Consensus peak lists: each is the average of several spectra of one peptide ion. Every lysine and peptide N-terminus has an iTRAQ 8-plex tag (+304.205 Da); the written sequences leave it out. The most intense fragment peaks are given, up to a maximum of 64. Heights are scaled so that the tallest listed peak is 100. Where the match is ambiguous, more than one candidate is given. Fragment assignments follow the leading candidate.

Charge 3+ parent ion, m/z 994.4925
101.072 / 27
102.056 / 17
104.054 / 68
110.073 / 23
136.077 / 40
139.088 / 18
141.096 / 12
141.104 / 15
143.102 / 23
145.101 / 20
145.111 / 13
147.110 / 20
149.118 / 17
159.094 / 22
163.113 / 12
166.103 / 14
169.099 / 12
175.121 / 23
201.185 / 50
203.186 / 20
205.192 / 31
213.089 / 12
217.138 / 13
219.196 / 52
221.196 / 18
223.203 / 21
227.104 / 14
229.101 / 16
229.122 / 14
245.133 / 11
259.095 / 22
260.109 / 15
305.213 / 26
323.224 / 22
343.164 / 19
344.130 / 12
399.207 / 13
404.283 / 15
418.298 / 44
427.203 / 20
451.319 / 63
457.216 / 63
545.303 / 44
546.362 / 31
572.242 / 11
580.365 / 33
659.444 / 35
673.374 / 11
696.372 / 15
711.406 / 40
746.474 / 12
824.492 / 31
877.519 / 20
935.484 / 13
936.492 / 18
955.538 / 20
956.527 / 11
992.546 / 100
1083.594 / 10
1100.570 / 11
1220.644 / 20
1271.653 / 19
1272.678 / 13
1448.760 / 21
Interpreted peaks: immonium Q = 101.072, immonium E = 102.056, immonium M = 104.054, intact tag = 305.213, int MDP = 344.130, b1 = 418.298, y1 = 451.319, int DPML = 457.216, b2 = 546.362, y2 = 580.365, b3 = 659.444, y3 = 711.406, b4 = 746.474, y4 = 824.492, b5 = 877.519, y5 = 955.538, y5 iso1 = 956.527, b6 = 992.546, y6 = 1083.594, b8 = 1220.644, y8 = 1271.653, y8 iso1 = 1272.678, b10 = 1448.760
Top candidate: LQLSMDPMLDMMGMQMLMEK (confidence 99%)
Monoisotopic mass: 2980.4558 Da | Protein match: Multicopper oxidase CueO (cueO, P36649) | Residues: 351-370

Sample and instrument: The sample was taken from Escherichia coli. Frag. method: HCD.